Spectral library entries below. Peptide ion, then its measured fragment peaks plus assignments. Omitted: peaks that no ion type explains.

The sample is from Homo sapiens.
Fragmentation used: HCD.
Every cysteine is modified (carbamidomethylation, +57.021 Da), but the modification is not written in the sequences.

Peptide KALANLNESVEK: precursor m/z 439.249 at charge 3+
481.2802 100 (b(5)-NH3) / 705.3477 66 (y(6)) / 129.1034 52 (y(1)-H2O) / 276.1577 46 (y(2)) /
498.3071 45 (b(5)) / 591.3029 45 (y(5)) / 462.2585 42 (y(4)) / 147.1138 41 (y(1)) /
258.1469 37 (y(2)-H2O) / 384.2631 37 (b(4)) / 688.3181 31 (y(6)-NH3) / 375.2263 23 (y(3)) /
313.2259 21 (b(3)) / 611.3918 18 (b(6)) / 130.0870 17 (y(1)-NH3) / 573.2944 16 (y(5)-H2O) /
200.1412 15 (b(2)) / 594.3630 14 (b(6)-NH3) / 244.0946 8 (int. NE) / 228.1360 7 (int. NL) /
818.4264 6 (y(7)) / 295.2147 5 (b(3)-H2O)
P(correct): 99%

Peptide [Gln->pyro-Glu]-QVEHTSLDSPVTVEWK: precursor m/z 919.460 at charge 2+
110.0713 100 (immonium H) / 129.1020 81 (y(1)-H2O) / 159.0910 66 (immonium W) / 333.1907 57 (y(2)) /
477.2069 43 (b(4)) / 147.1123 43 (y(1)) / 449.2126 36 (a(4)) / 893.3916 34 (b(8)) /
444.2221 32 (y(3)-H2O) / 980.4231 31 (b(9)) / 578.2543 30 (b(5)) / 102.0550 30 (immonium E) /
130.0860 29 (y(1)-NH3) / 647.2736 25 (b(6)-H2O) / 962.4144 23 (b(9)-H2O) / 101.0710 22 (immonium Q) /
201.1227 21 (int. SL) / 462.2328 18 (y(3)) / 662.3535 17 (y(5)) / 173.1278 16 (int. SL-CO) /
185.0912 15 (int. SP) / 945.4986 15 (y(8)) / 1260.6328 15 (y(11)) / 665.2816 14 (b(6)) /
760.3551 14 (b(7)-H2O) / 1176.5376 13 (b(11)) / 858.4643 12 (y(7)) / 239.1135 12 (int. HT) /
1259.5800 12 (b(12)-H2O) / 550.2580 12 (a(5)) / 221.1032 11 (int. HT-H2O) / 316.1647 11 (y(2)-NH3) /
561.3004 10 (y(4)) / 183.1127 10 (a(2)) / 778.3724 10 (b(7)) / 167.0809 9 (int. SP-H2O) /
1060.5220 9 (y(9))
P(correct): 90%